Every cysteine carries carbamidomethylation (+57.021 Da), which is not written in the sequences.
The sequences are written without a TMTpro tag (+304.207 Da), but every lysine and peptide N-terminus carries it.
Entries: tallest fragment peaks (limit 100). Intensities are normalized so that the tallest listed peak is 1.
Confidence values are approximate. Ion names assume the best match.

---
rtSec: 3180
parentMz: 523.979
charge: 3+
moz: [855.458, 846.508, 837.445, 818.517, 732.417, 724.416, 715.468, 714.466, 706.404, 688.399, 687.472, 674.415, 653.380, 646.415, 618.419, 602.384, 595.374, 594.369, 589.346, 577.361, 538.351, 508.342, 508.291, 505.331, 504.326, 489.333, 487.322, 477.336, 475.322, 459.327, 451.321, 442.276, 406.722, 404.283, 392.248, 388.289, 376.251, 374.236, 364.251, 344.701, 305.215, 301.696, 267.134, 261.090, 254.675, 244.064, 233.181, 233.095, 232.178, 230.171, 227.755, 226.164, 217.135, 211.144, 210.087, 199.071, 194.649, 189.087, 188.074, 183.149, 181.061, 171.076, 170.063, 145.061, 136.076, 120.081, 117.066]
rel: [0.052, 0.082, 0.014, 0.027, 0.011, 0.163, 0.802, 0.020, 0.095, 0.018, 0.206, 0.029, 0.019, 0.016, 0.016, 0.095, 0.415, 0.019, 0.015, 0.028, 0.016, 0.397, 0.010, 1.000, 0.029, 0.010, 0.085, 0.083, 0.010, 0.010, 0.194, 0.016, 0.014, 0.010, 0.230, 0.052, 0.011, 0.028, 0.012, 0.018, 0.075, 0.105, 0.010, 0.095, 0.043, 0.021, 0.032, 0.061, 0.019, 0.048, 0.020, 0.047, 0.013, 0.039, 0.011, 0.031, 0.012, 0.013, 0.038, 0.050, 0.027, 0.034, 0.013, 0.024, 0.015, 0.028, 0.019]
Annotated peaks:
- y1, 451.321
- y1^2, 226.164
- y2, 508.342
- y2^2, 254.675
- y3, 595.374
- y4, 724.416
- y5, 855.458
- b1, 392.248
- b2, 505.331
- b3, 602.384
- b4, 715.468
- b5, 846.508
- y3-18, 577.361
- y4-18, 706.404
- y5-18, 837.445
- b2-18, 487.322
- a1, 364.251
- a2, 477.336
- a4, 687.472
- a5, 818.517
- int(SG-28), 117.066
- int(SG), 145.061
- int(LP-28), 183.149
- int(LP), 211.144
- int(ME-28), 233.095
- int(ME), 261.090
- intact tag, 305.215
Rank 1: SLPLMESGK (prob. 99%)
Molecular formula: C57[13C]14H122N12[15N]4O20S | Calculated mass: 1568.9093 Da | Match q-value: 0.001 | Termini: one end was not made by the enzyme | Order taken from the database: none

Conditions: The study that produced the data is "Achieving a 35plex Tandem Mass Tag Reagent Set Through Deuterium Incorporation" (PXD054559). The sample originates from Homo sapiens. Recorded for this sample: material: cells. The protein sample was treated with trypsin for digestion. Which fragmentation method? HCD.